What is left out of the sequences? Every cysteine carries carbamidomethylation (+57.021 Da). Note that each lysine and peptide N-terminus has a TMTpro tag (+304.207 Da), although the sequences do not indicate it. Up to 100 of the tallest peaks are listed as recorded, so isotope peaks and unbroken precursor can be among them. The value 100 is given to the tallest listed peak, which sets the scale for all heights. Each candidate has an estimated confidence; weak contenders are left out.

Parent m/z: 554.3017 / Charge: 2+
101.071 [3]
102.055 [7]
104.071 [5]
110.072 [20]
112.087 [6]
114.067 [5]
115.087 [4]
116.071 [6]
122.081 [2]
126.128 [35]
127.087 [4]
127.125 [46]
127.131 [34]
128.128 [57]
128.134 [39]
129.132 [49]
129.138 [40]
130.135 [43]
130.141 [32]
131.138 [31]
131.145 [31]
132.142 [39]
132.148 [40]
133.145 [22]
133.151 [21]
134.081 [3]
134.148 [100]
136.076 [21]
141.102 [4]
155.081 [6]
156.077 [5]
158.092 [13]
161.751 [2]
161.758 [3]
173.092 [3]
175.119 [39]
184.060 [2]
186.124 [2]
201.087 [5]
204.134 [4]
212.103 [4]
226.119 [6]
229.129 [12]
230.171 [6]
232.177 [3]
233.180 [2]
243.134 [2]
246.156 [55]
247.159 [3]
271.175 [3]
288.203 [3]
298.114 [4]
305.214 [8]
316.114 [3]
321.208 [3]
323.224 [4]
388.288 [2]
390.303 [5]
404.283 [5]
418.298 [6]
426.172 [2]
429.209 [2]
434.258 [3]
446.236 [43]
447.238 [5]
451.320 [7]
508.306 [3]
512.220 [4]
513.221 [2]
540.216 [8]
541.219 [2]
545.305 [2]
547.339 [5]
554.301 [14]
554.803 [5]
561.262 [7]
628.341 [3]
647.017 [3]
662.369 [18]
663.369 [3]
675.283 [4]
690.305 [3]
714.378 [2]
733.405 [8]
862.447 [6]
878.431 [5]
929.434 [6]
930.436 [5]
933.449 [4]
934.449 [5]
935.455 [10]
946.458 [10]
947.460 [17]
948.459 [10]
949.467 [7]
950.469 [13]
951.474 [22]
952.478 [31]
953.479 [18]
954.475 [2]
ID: LEDAEAR
Chance of being right: 0.98
Mass error: -0.4 ppm
Matched intensity: 72%
Bonds covered: 6 of 6
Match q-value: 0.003
From protein: Mitochondrial ribosome and complex I assembly factor AltMIEF1 (MIEF1, L0R8F8)
Residues: 45-51
Species: Homo sapiens
Order not shown by the fragments: none
What each peak is: 102.055 imm E; 112.087 imm R-NH3; 126.128 reporter ion; 127.125 reporter ion; 127.131 reporter ion; 128.128 reporter ion; 128.134 reporter ion; 129.132 reporter ion; 129.138 reporter ion; 130.135 reporter ion; 130.141 reporter ion; 131.138 reporter ion; 131.145 reporter ion; 132.142 reporter ion; 132.148 reporter ion; 133.145 reporter ion; 133.151 reporter ion; 134.148 reporter ion; 158.092 y1-NH3; 175.119 y1; 229.129 y2-NH3; 246.156 y2; 247.159 y2 13C; 305.214 intact tag; 316.114 internal EDA; 390.303 a1; 418.298 b1; 429.209 y4-NH3; 446.236 y4; 447.238 y4 13C; 547.339 b2; 554.301 prec^2; 554.803 prec^2 13C; 561.262 y5; 662.369 b3; 663.369 b3 13C; 690.305 y6; 733.405 b4; 862.447 b5

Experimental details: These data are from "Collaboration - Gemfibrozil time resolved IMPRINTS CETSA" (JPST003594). Species: Homo sapiens. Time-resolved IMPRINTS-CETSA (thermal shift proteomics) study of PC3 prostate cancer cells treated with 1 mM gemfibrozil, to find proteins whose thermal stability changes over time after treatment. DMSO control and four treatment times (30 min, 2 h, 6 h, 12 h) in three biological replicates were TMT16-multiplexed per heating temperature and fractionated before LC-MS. Recorded for this sample: strain: PC3; fraction: 18. The enzyme used for digestion was trypsin. Fragmentation was carried out by HCD, with Q Exactive as the instrument.